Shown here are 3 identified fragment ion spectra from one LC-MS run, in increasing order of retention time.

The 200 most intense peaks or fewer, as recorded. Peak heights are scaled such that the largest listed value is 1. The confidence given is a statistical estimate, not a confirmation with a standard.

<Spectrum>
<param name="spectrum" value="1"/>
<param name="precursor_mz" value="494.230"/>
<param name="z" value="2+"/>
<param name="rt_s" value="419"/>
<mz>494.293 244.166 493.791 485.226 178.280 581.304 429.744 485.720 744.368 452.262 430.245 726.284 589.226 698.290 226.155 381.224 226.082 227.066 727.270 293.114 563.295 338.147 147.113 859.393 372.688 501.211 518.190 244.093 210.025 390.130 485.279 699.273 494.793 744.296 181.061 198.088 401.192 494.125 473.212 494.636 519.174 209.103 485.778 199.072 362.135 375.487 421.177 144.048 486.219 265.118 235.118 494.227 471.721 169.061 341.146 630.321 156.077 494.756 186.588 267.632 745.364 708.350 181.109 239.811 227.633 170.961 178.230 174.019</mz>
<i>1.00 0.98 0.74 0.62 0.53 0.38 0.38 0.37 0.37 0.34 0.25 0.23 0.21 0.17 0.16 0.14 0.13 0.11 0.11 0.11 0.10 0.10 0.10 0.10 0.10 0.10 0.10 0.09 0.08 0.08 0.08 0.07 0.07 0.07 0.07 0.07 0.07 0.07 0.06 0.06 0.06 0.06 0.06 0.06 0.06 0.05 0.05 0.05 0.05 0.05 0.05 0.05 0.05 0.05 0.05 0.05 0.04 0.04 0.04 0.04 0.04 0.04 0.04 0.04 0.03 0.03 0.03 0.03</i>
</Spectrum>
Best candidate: QDYEAHPK
Confidence: confident, 99%
Chemical formula: C43H62N12O15; Explained intensity: 54%; Bonds covered: 7 of 7; Source protein: DNA polymerase kappa (POLK, Q9UBT6)
Peaks accounted for: y1 (147.113), AH-CO internal (181.109), AH internal (209.103), b2-H2O (226.082), y2-H2O (226.155), b2-NH3 (227.066), HP internal (235.118), b2 (244.093), y2 (244.166), YE-CO internal (265.118), YE internal (293.114), EAH internal (338.147), y6²⁺ (372.688), y3 (381.224), b3-NH3 (390.130), b7²⁺ (421.177), y4 (452.262), parent-H2O²⁺ (485.226), parent-NH3²⁺ (485.720), parent-NH3²⁺+i (486.219), YEAH internal (501.211), b4-H2O (518.190), b4-NH3 (519.174), y5-H2O (563.295), y5 (581.304), b5-H2O (589.226), b6-H2O (726.284), b6-NH3 (727.270), b6 (744.296), y6 (744.368), y7 (859.393)

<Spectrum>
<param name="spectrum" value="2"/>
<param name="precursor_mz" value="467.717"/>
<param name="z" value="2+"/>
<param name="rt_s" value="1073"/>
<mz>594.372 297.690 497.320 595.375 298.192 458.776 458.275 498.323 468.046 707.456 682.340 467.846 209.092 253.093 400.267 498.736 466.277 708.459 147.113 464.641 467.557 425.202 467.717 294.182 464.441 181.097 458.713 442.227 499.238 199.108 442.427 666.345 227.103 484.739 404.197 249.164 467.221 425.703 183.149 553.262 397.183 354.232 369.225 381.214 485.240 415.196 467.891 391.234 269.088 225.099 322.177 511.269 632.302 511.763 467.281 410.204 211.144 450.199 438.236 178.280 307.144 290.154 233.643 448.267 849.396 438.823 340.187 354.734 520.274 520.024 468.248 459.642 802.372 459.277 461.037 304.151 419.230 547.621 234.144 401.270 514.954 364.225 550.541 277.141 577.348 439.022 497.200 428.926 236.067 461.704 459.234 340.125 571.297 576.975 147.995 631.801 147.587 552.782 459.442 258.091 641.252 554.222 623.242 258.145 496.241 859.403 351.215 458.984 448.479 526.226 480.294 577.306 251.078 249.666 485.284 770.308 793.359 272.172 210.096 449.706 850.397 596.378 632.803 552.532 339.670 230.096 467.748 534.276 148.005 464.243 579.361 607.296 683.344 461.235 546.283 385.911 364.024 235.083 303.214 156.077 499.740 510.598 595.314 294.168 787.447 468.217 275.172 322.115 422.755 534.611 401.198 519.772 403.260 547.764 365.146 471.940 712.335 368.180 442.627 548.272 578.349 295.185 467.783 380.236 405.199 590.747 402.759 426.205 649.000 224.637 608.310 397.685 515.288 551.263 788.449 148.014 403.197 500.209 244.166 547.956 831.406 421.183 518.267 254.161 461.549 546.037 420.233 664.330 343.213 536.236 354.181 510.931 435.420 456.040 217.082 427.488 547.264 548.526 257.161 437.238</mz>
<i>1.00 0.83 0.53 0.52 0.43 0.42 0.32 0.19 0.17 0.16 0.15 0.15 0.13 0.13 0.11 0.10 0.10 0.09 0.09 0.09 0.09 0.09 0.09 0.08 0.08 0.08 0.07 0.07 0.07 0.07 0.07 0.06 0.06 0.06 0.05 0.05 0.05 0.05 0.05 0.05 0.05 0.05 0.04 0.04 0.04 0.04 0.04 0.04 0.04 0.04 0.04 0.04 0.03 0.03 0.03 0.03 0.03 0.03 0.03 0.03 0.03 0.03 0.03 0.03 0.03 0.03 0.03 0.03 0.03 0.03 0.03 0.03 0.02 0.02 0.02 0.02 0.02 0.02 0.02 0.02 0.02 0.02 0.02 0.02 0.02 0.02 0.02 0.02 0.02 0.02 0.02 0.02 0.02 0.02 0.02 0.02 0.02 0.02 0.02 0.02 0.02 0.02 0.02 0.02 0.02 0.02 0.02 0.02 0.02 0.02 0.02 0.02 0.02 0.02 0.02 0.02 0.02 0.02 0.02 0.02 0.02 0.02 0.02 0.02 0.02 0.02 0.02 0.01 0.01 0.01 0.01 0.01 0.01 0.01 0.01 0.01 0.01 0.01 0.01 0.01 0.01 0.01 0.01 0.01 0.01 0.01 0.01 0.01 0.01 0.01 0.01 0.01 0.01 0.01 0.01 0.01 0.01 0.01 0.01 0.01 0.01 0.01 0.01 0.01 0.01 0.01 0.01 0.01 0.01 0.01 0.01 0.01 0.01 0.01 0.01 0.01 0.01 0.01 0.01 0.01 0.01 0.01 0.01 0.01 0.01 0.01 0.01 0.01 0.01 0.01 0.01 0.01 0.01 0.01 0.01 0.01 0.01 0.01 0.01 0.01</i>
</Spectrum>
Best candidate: DHSVDSFK
Confidence: probable, 90%
Chemical formula: C40H59N11O15; Explained intensity: 10%; Bonds covered: 7 of 7; Source protein: WASH complex subunit 2A (WASHC2A, Q641Q2)
Peaks accounted for: y1 (147.113), a2 (225.099), b2-H2O (235.083), b2 (253.093), y2 (294.182), y2+i (295.185), b3-H2O (322.115), b3 (340.125), y3 (381.214), y7-H2O²⁺ (401.198), y7²⁺ (410.204), b4-H2O (421.183), parent-H2O²⁺ (458.713), parent²⁺ (467.717), y4 (496.241), a5 (526.226), b5 (554.222), y5 (595.314), b6-H2O (623.242), b6 (641.252), y6-H2O (664.330), y6 (682.340), y6+i (683.344), b7-H2O (770.308), y7-NH3 (802.372)
Further peaks fit a co-eluting peptide: EPLPPPRK (2+, m/z 467.28): b2 (227.103), y2 (303.214), b3 (340.187), y3 (400.267), b4 (437.238), y4 (497.320), y5 (594.372), y6 (707.456), b7 (787.447)

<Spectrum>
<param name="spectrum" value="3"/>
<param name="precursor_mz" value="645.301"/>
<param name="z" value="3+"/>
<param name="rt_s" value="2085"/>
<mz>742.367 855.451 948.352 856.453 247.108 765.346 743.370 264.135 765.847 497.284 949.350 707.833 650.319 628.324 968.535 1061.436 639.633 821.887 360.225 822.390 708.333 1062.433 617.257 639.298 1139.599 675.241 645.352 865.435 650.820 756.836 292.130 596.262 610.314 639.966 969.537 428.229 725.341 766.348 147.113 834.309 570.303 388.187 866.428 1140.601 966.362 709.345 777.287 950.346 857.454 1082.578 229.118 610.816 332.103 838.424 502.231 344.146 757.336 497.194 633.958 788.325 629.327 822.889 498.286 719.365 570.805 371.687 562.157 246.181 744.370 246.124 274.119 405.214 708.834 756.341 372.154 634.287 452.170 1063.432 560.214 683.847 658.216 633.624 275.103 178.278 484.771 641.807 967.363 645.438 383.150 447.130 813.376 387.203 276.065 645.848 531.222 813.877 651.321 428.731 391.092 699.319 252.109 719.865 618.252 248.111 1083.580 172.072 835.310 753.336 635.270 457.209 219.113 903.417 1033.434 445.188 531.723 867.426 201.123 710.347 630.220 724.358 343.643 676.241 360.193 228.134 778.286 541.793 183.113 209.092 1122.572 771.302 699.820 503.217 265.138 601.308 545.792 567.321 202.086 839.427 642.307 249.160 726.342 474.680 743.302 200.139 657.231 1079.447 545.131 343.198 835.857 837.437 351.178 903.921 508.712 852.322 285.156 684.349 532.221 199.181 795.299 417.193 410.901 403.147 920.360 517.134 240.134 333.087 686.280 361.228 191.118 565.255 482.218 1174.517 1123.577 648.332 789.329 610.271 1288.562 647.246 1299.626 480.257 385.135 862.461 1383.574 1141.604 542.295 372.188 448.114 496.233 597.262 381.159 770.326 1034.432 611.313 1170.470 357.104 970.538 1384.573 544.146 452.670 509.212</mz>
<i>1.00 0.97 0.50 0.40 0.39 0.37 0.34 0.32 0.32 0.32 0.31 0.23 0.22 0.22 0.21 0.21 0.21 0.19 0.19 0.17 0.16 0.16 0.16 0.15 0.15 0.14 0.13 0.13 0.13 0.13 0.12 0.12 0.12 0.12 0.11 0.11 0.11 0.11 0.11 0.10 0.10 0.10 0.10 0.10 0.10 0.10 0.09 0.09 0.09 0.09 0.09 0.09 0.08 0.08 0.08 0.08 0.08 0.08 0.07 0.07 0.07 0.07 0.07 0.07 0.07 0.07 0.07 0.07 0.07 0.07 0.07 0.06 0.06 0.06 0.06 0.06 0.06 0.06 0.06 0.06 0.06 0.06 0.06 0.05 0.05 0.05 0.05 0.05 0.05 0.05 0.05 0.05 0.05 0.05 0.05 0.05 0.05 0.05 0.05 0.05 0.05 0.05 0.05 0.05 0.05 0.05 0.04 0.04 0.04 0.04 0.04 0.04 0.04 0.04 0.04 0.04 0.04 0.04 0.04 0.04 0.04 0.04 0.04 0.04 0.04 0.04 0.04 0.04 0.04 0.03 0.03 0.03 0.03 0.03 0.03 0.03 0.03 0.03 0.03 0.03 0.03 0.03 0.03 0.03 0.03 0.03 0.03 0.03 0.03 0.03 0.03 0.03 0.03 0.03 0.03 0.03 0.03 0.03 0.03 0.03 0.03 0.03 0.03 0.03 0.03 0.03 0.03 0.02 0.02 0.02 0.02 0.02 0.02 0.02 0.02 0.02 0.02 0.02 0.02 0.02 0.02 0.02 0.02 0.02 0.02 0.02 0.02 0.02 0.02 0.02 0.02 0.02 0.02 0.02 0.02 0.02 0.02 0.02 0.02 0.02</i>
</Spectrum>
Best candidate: QYLDDC(cam)GNIINMHNVK
Confidence: confident, 99%
Chemical formula: C81H128N24O27S2; Explained intensity: 76%; Bonds covered: 15 of 15; Source protein: Cyclin-dependent kinase 16 (CDK16, Q00536)
Peaks accounted for: y1 (147.113), GN internal (172.072), NI-CO internal (200.139), LD-CO internal (201.123), NI internal (228.134), LD internal (229.118), y2 (246.181), HN internal (252.109), a2 (264.135), a2+i (265.138), b2-H2O (274.119), b2-NH3 (275.103), DC(cam) internal (276.065), GNI internal (285.156), b2 (292.130), C(cam)GN internal (332.103), DC(cam)G internal (333.087), y3-NH3 (343.198), LDD internal (344.146), HNV internal (351.178), y3 (360.225), y3+i (361.228), y6²⁺ (371.687), y6²⁺+i (372.188), NMH internal (383.150), b3-H2O (387.203), b3-NH3 (388.187), DDC(cam) internal (391.092), b3 (405.214), y7²⁺ (428.229), y7²⁺+i (428.731), C(cam)GNI internal (445.188), DC(cam)GN internal (447.130), DDC(cam)G internal (448.114), y4-NH3 (480.257), MHNV internal (482.218), y8²⁺ (484.771), INMH internal (496.233), NMHN internal (497.194), y4 (497.284), y4+i (498.286), b4-H2O (502.231), b4-NH3 (503.217), y9²⁺ (541.793), y9²⁺+i (542.295), y10²⁺ (570.303), y10²⁺+i (570.805), b5-H2O (617.257), y5 (628.324), y5+i (629.327), b5 (635.270), parent-H2O³⁺ (639.298), parent-NH3³⁺ (639.633), parent-NH3³⁺+i (639.966), y11-NH3²⁺ (641.807), y11-NH3²⁺+i (642.307), y11²⁺ (650.319), y11²⁺+i (650.820), y11²⁺+2i (651.321), y12-NH3²⁺ (699.319), y12-NH3²⁺+i (699.820), y12²⁺ (707.833), y12²⁺+i (708.333), y12²⁺+2i (708.834), y6-NH3 (725.341), y6-NH3+i (726.342), y6 (742.367), y6+i (743.370), y6+2i (744.370), y13-H2O²⁺ (756.341), y13-NH3²⁺ (756.836), y13-NH3²⁺+i (757.336), y13²⁺ (765.346), y13²⁺+i (765.847), y13²⁺+2i (766.348), b6-H2O (777.287), b6-H2O+i (778.286), b6 (795.299), y14-NH3²⁺ (813.376), y14-NH3²⁺+i (813.877), y14²⁺ (821.887), y14²⁺+i (822.390), y14²⁺+2i (822.889), b7-H2O (834.309), b7-H2O+i (835.310), b14-H2O²⁺ (835.857), y7-NH3 (838.424), y7-NH3+i (839.427), b7 (852.322), y7 (855.451), y7+i (856.453), y7+2i (857.454), y15²⁺ (903.417), y15²⁺+i (903.921), b8-H2O (948.352), b8-H2O+i (949.350), b8-H2O+2i (950.346), b8 (966.362), b8+i (967.363), y8 (968.535), y8+i (969.537), y8+2i (970.538), b9-H2O (1061.436), b9-H2O+i (1062.433), b9-H2O+2i (1063.432), b9 (1079.447), y9 (1082.578), y9+i (1083.580), y10-NH3 (1122.572), y10-NH3+i (1123.577), y10 (1139.599), y10+i (1140.601), y10+2i (1141.604), b10-H2O (1174.517), b11-H2O (1288.562), y11 (1299.626)

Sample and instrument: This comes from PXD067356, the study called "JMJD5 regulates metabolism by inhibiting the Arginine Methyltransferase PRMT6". Species in the dataset: Homo sapiens and Mus musculus. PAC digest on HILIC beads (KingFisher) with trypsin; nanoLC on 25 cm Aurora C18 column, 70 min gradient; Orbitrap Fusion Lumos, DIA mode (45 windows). Conditions of this sample: genotype: JMJD5 wild type. Digestion protease: trypsin. Fragmentation by HCD; spectra measured on Orbitrap Fusion Lumos.